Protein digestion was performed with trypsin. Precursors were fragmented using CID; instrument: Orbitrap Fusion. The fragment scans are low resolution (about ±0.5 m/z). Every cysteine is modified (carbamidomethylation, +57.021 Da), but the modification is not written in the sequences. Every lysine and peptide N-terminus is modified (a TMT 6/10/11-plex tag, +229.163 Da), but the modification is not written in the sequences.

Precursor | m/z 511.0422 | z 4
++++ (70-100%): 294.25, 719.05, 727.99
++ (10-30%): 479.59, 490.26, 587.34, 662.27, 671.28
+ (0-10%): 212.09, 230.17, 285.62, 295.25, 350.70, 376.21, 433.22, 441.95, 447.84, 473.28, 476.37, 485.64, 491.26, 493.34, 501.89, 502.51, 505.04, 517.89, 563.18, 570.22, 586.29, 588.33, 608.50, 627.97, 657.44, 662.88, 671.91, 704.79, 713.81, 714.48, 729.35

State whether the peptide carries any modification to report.
No, none.

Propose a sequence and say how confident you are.
EANIHAFIESLPNK
P(correct): 99%
Lower-ranked matches: none in contention

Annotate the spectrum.
294.25 -> y3++, 376.21 -> y1, 490.26 -> y2, 491.26 -> y2 isotope, 563.18 -> b8++, 587.34 -> y3, 588.33 -> y3 isotope, 627.97 -> b9++, 662.27 -> b10-H2O++, 671.28 -> b10++, 719.05 -> b11-H2O++, 727.99 -> b11++